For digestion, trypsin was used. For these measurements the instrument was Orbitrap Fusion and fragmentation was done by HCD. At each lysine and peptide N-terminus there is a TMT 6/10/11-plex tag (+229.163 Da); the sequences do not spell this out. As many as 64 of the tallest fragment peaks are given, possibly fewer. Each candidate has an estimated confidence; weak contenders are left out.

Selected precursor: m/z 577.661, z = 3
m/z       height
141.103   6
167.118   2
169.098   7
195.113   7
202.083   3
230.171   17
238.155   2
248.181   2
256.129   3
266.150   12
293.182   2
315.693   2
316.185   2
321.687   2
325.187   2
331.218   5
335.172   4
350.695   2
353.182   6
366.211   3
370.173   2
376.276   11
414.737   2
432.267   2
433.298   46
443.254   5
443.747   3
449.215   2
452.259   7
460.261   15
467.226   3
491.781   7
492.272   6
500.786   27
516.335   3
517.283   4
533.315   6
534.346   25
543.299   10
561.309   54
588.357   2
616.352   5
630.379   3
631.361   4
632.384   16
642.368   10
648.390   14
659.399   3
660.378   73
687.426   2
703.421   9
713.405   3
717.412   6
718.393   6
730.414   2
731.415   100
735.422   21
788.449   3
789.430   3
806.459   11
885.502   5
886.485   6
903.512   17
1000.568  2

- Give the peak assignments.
  141.103 internal AP-CO | 167.118 internal PP-CO | 169.098 internal AP | 195.113 internal PP | 202.083 internal SN | 230.171 whole tag | 256.129 internal PAS | 266.150 internal APP | 315.693 y4-H2O^2 | 316.185 y4-NH3^2 | 331.218 b1 | 353.182 internal PPAS | 370.173 internal PASN | 376.276 y1 | 432.267 a2 | 433.298 y2 | 443.254 y7-H2O^2 | 443.747 y7-NH3^2 | 452.259 y7^2 | 460.261 b2 | 467.226 internal PPASN | 491.781 y8-H2O^2 | 492.272 y8-NH3^2 | 500.786 y8^2 | 516.335 y3-H2O | 533.315 a3 | 534.346 y3 | 543.299 b3-H2O | 561.309 b3 | 630.379 y4-H2O | 631.361 y4-NH3 | 632.384 a4 | 642.368 b4-H2O | 648.390 y4 | 660.378 b4 | 703.421 a5 | 713.405 b5-H2O | 717.412 y5-H2O | 718.393 y5-NH3 | 731.415 b5 | 735.422 y5 | 788.449 y6-H2O | 789.430 y6-NH3 | 806.459 y6 | 885.502 y7-H2O | 886.485 y7-NH3 | 903.512 y7 | 1000.568 y8

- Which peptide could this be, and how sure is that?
  TETVAPPASNTGK (99%)

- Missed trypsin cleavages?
  Missed cleavages: none.

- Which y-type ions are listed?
  y1, y2, y3, y4, y5, y6, y7 and y8.

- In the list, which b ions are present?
  b1, b2, b3, b4 and b5.

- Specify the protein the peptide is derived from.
  Flapper, isoform A (flap, Q9W294), residues 916 to 928; the same sequence is also encoded elsewhere (other genes: 1).